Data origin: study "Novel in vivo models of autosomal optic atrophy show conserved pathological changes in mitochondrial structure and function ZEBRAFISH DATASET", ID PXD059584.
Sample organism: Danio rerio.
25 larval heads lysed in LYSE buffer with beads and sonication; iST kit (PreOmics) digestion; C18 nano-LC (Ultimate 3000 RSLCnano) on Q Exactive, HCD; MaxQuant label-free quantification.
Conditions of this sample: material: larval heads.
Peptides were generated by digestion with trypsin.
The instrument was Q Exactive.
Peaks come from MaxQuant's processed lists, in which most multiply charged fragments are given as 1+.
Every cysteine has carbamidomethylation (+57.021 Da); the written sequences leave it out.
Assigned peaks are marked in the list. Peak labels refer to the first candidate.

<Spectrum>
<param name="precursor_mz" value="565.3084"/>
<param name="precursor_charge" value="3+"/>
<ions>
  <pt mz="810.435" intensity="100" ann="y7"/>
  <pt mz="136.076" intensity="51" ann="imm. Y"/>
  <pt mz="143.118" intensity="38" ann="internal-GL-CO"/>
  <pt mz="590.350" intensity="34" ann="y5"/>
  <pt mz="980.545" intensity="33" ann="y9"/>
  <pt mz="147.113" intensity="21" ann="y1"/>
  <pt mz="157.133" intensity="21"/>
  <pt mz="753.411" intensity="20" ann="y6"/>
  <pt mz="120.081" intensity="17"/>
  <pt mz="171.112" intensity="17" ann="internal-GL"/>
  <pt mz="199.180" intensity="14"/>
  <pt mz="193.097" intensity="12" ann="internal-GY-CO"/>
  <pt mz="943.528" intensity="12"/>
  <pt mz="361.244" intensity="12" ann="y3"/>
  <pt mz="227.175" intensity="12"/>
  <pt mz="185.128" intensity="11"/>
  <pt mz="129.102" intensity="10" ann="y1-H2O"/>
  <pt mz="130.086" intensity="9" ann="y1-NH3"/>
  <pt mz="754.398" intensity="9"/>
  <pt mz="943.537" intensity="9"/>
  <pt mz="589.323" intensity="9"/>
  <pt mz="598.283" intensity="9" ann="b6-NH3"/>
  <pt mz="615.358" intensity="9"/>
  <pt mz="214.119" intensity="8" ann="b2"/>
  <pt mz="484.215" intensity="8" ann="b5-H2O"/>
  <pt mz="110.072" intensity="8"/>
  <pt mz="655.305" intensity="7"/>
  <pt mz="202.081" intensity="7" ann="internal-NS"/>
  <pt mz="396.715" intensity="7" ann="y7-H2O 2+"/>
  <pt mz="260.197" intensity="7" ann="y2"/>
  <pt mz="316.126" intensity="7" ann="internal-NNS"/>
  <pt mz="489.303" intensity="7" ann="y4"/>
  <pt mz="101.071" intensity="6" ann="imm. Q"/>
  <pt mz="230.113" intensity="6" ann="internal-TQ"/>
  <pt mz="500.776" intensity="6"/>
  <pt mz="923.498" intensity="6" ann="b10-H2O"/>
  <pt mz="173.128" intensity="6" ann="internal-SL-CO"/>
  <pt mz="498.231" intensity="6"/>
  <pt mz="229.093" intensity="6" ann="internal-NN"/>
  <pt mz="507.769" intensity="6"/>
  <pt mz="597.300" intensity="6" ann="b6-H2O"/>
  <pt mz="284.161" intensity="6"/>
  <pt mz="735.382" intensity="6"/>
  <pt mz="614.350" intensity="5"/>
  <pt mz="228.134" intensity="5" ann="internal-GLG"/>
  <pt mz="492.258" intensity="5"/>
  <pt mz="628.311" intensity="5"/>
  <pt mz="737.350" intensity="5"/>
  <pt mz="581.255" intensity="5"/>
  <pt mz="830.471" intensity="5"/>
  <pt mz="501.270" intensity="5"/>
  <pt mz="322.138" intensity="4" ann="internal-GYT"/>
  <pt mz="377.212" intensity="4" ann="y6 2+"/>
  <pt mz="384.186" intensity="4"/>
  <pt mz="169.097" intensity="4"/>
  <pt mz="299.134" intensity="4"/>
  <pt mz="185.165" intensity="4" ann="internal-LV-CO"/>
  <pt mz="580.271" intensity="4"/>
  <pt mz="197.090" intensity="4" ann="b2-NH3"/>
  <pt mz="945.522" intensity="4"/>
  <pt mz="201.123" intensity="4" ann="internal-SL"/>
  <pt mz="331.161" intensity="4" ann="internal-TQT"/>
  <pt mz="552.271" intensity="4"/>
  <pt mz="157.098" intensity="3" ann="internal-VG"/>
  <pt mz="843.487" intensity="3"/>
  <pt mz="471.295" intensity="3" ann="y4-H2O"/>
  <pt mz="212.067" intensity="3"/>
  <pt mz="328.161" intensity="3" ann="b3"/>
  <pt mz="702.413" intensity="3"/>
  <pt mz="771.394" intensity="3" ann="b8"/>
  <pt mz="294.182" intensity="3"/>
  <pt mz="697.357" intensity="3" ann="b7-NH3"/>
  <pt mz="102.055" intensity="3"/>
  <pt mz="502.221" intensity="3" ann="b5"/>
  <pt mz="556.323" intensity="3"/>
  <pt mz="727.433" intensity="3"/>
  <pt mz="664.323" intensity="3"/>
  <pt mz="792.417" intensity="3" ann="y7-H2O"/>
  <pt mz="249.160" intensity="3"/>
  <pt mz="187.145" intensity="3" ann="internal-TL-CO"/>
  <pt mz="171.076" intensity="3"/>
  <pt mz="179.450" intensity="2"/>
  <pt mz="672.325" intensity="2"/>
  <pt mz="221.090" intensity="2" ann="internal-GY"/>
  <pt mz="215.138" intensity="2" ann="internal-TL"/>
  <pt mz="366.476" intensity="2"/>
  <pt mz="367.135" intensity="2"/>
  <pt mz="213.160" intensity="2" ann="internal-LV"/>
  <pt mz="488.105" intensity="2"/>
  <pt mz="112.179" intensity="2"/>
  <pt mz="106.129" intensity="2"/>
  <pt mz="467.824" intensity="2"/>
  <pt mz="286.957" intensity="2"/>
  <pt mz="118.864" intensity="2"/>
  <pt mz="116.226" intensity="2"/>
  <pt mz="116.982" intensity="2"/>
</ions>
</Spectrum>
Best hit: VNNSSLVGLGYTQTLK
Confidence in the match: very high
PTMs: none; Molecular formula: C74H124N20O25; Theoretical neutral mass: 1692.9046 Da; Precursor error: -0.8 ppm; Explained intensity: 65%; Source protein: Non-selective voltage-gated ion channel VDAC1 (vdac1, Q6NWC1); Position in protein: 237-252; Residues whose order the peaks leave open: V1-N2, L6-V7